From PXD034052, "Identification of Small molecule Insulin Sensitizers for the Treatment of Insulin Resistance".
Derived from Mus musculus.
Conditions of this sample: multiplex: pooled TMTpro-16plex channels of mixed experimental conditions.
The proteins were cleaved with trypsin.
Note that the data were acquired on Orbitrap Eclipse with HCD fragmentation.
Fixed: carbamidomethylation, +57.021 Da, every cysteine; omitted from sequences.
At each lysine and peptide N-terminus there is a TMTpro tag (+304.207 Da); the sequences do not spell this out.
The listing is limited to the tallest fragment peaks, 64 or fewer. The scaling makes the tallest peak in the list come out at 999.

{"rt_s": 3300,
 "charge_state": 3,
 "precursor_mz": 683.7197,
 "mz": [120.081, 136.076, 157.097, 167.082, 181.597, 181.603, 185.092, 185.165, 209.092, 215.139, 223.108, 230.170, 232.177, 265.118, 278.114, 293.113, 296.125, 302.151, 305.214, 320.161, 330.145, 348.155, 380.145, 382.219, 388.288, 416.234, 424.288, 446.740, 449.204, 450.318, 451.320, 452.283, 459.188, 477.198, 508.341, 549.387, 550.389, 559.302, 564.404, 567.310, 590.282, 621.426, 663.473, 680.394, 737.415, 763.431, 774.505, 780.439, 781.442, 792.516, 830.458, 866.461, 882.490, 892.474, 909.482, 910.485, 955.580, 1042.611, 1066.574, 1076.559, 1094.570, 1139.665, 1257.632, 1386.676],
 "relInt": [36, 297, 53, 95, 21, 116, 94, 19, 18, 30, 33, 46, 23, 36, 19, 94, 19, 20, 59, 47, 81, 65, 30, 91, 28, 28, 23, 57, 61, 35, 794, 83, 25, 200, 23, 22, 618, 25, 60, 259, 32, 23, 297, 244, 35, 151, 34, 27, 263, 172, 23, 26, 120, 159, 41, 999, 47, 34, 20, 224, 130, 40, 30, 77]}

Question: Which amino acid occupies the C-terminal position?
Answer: Lysine, K.

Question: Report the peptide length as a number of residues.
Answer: 12 residues long.

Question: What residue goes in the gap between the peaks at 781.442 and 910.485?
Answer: The observed gap, 129.043, agrees with the residue mass of glutamate (E), 129.043.

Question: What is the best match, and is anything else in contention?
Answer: FDLTEPSYELVK, high

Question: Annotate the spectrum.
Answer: 120.081 imm F, 136.076 imm Y, 157.097 int. PS-28, 167.082 int. PS-18, 185.092 int. PS, 215.139 int. LT, 265.118 int. YE-28, 293.113 int. YE, 305.214 tag ion, 330.145 int. PSY-18, 348.155 int. PSY, 380.145 int. SYE, 424.288 a_1, 451.320 y_1, 452.283 b_1, 477.198 int. EPSY, 550.389 y_2, 567.310 b_2, 590.282 int. PSYEL, 663.473 y_3, 680.394 b_3, 763.431 b_4-18, 774.505 y_4-18, 781.442 b_4, 792.516 y_4, 882.490 a_5, 892.474 b_5-18, 910.485 b_5, 955.580 y_5, 1042.611 y_6, 1066.574 a_7, 1076.559 b_7-18, 1094.570 b_7, 1139.665 y_7, 1257.632 b_8, 1386.676 b_9

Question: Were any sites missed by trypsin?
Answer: None were missed.

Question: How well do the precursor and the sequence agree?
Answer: Calculated m/z 683.7182 implies an error of +2.2 ppm.

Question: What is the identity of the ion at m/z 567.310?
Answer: The annotation at m/z 567.310 is b_2, which stands for the first 2 residues (FD), charge 1+.

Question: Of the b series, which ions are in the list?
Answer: b1, b2, b3, b4, b5, b7, b8 and b9.